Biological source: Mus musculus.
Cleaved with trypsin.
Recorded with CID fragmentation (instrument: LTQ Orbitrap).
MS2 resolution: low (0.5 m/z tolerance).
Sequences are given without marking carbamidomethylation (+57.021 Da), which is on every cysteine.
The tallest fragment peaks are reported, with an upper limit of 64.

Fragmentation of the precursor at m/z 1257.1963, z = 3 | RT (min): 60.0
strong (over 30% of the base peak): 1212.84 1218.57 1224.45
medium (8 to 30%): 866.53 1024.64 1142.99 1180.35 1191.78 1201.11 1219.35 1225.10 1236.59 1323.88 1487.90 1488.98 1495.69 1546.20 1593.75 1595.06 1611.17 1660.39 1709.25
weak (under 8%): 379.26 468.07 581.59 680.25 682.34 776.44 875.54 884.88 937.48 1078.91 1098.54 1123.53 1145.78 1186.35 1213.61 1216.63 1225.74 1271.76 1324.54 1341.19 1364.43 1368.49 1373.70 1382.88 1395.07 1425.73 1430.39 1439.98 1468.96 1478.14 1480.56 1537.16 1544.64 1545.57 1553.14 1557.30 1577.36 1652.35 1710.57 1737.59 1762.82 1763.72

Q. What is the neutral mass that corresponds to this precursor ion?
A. It comes to 3768.567 Da, via (m/z − 1.00728) × 3.

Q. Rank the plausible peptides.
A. {"NHTPMVINS[Phospho]DT[Phospho]DEEEEEEEEEVSAALTLAHLK": "confident"}

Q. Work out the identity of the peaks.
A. 866.53: y8 | 1024.64: y10 | 1078.91: y19++ | 1142.99: y20++ | 1488.98: y25++ | 1709.25: y29++ | 680.25: b6 | 1323.88: b21++ | 1373.70: b22++ | 1487.90: b25++ | 1544.64: b26++ | 379.26: y3-H2O | 1191.78: y21-H2O++ | 1660.39: y29-H3PO4++ | 776.44: b7-NH3 | 1368.49: b23-H3PO4++ | 1495.69: b26-H3PO4++ | 1595.06: b27++ or y27++ | 1224.45: parent-H3PO4+++

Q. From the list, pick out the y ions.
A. y8, y10, y19, y20, y25 and y29.

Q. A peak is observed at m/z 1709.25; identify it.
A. m/z 1709.25 represents y29++, namely the last 29 residues (PMVINSDTDEEEEEEEEEVSAALTLAHLK), charge 2+.

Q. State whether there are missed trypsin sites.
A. No site was missed.

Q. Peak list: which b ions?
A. b6, b21, b22, b25 and b26.